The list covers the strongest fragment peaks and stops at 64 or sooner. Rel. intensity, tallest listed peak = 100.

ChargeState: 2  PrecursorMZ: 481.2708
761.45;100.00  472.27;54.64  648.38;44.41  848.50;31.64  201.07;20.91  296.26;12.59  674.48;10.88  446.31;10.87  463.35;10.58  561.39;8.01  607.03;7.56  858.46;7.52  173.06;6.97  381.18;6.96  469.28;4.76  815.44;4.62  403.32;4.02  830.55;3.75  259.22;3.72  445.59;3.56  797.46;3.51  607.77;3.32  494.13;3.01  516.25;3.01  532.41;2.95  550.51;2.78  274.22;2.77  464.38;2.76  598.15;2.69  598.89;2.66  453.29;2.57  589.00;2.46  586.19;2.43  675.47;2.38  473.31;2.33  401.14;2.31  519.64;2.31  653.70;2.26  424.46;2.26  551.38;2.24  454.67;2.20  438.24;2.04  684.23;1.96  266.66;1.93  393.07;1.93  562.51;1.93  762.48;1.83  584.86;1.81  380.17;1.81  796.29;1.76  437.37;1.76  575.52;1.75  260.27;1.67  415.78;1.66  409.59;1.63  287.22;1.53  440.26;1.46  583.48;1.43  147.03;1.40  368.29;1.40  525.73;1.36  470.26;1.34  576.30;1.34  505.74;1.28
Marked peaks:
m/z 446.31: y3 +WLK
m/z 561.39: y4 +D
m/z 648.38: y5 +S
m/z 761.45: y6 +L
m/z 848.50: y7 +S
m/z 201.07: b2 +LS
m/z 401.14: b4 +LS
m/z 516.25: b5 +D
m/z 815.44: b7 +WL
m/z 830.55: y7-H2O
m/z 296.26: b3-H2O
m/z 797.46: b7-H2O
m/z 674.48: a6
m/z 472.27: precursor-H2O^2
m/z 562.51: y4+i
m/z 762.48: y6+i
Shortlist:
1) LSLSDWLK | 99%
Formula: C45H72N10O13
Calculated mass: 960.5280 Da
Error: -1.0 ppm
Intensity explained: 70%
Cleavages seen: 6 of 7
Source protein: NmrA-like domain-containing protein (NWMN_2475, A0A0H3KAP5)
Residues: 260-267
Taxon: Staphylococcus aureus

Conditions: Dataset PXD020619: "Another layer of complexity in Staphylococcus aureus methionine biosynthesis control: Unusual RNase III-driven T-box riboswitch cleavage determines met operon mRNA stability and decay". The specimen is from Staphylococcus aureus subsp. aureus str. Newman. Conditions of this sample: strain: Newman; material: cells; medium: chemically defined medium without methionine; treatment: methionine addition after methionine deprivation; dose: 10 mM methionine; time: 60 min after methionine addition; method: Orbitrap Elite, label-free. Proteolysis was carried out with trypsin. The spectra were recorded with CID fragmentation. The fragment scans are low resolution (about ±0.5 m/z).